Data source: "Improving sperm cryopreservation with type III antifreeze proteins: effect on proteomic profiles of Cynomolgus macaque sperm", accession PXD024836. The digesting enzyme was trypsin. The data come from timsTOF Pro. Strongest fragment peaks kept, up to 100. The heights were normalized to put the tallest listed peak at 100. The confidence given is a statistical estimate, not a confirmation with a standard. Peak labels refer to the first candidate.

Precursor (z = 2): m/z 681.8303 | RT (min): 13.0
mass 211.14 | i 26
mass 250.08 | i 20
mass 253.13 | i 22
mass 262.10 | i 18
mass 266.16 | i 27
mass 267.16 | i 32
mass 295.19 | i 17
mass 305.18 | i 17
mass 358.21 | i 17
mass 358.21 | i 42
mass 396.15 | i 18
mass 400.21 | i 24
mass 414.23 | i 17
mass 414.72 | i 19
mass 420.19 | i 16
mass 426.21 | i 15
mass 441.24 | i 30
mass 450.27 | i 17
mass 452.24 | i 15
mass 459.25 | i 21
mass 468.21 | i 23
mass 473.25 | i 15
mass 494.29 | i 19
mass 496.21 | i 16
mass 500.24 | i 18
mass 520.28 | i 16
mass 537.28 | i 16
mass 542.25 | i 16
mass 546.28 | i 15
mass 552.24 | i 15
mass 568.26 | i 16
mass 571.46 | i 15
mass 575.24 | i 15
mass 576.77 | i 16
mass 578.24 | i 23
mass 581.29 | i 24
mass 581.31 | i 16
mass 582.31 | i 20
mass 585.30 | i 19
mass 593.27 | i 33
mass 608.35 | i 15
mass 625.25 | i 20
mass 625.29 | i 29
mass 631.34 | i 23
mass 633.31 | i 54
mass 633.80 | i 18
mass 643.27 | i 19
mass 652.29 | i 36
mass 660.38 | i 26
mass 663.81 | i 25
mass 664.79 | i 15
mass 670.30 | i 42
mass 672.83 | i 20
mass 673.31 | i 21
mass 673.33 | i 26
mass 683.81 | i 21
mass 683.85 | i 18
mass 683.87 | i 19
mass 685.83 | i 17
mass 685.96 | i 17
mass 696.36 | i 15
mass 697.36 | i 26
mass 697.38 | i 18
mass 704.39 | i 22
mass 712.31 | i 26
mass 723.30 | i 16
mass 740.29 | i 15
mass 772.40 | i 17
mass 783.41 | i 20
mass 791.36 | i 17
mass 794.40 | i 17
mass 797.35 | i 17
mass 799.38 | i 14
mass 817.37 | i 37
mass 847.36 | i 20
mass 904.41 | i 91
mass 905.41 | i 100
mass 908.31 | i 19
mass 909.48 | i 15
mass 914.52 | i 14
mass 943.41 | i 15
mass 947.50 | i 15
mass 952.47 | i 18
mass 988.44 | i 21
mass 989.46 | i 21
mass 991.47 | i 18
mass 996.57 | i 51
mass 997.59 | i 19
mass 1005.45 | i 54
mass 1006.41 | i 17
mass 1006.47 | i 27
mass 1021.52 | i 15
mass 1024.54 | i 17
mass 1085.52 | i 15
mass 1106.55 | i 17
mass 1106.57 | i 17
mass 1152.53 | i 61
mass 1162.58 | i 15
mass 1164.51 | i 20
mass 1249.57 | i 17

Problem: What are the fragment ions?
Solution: y4 542.25, y5 +Q 670.30, y6 +F 817.37, y7 +S 904.41, y8 +T 1005.45, y9 +F 1152.53, y9++ 576.77, y10++ +L 633.31, b3 +PLF 358.21, b4 +T 459.25, b5 +S 546.28, y2-H2O 266.16, y5-H2O 652.29, y6-H2O 799.38, y8-NH3 988.44, y9-NH3++ 568.26, b4-H2O 441.24, p-H2O++ 672.83, p-NH3++ 673.33, y7 isotope 905.41

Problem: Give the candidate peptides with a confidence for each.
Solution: PLFTSFQEEHK
Match confidence: 99%